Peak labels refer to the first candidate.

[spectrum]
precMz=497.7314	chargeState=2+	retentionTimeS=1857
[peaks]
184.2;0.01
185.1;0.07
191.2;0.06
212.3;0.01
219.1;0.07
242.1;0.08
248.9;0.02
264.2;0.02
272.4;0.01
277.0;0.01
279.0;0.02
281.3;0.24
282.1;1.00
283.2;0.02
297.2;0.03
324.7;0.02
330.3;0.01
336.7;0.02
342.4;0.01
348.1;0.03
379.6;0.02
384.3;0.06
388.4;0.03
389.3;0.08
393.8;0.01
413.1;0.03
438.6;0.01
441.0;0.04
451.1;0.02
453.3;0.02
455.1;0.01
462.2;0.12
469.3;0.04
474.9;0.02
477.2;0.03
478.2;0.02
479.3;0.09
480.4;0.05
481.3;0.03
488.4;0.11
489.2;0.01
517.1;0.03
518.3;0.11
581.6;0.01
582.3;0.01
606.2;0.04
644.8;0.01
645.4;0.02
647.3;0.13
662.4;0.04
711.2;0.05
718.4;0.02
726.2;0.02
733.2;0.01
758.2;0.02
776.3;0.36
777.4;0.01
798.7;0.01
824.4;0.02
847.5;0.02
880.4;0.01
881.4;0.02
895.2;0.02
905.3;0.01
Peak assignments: [(389.3, "y3 +DVR"), (518.3, "y4 +E"), (647.3, "y5 +E"), (776.3, "y6 +E"), (219.1, "b2 +FA"), (348.1, "b3 +E"), (477.2, "b4 +E"), (606.2, "b5 +E"), (758.2, "y6-H2O"), (191.2, "a2"), (488.4, "precursor-H2O++"), (777.4, "y6 iso1")]
Best candidate: FAEEEDVR (secure, 99%)
Calculated mass: 993.4403 Da
Explained intensity: 29%
Bonds covered: 4 of 7
From protein: NACHT, LRR and PYD domains-containing protein 5 (NLRP5, P59047)
Position in protein: 243-250
Measured neutral mass: 993.448 Da
Order not fixed by the main ion series: F1-A2, D6-R8

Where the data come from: The sample derives from Homo sapiens. Proteolysis: trypsin. Acquisition was done on LTQ Orbitrap Velos. MS2 resolution: low (0.5 m/z tolerance).